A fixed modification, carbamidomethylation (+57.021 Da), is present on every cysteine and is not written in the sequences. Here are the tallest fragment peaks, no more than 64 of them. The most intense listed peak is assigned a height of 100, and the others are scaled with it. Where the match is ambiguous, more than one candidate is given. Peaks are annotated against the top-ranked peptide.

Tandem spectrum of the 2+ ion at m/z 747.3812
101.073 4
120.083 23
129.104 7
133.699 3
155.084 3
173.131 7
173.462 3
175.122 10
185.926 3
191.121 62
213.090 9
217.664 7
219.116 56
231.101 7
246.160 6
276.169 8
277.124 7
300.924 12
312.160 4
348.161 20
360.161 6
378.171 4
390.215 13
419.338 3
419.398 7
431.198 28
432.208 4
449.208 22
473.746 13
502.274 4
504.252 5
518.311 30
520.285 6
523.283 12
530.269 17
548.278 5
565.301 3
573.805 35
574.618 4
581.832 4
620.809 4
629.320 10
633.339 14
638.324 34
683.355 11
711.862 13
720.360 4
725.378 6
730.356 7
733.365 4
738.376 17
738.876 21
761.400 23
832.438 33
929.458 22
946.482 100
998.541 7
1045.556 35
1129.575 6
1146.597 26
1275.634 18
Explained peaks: [(946.482, "y8"), (191.121, "a2"), (219.116, "b2"), (573.805, "y10^2+"), (1045.556, "y9"), (638.324, "y11^2+"), (832.438, "y7"), (518.311, "y4"), (431.198, "b4-H2O"), (1146.597, "y10"), (761.400, "y6"), (120.083, "imm. F"), (929.458, "y8-NH3"), (449.208, "b4"), (738.876, "p-NH3^2+"), (348.161, "b3"), (1275.634, "y11"), (738.376, "p-H2O^2+"), (530.269, "b5-H2O"), (633.339, "y5"), (711.862, "y12^2+"), (390.215, "y3"), (473.746, "y8^2+"), (523.283, "y9^2+"), (629.320, "y11-H2O^2+"), (175.122, "y1"), (213.090, "internal ET-H2O"), (276.169, "y2"), (231.101, "internal ET"), (277.124, "internal FE"), (360.161, "internal FET-H2O"), (520.285, "a5"), (1129.575, "y10-NH3"), (548.278, "b5"), (733.365, "b7"), (101.073, "imm. Q"), (378.171, "internal FET")]
Interpretation: AFETVNAQDKNTR [0.99]
Modifications: none | Theoretical neutral mass: 1492.7270 Da | Intensity explained: 86% | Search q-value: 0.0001 | Species: Brochothrix thermosphacta | Observed mass: 1492.748 Da | Order not fixed by the main ion series: none

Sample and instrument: The sample: material: bacterial cells; medium: meat simulation medium; time: exponential growth phase. The protein sample was treated with trypsin for digestion. Instrument: Q Exactive HF-X (fragmentation by HCD).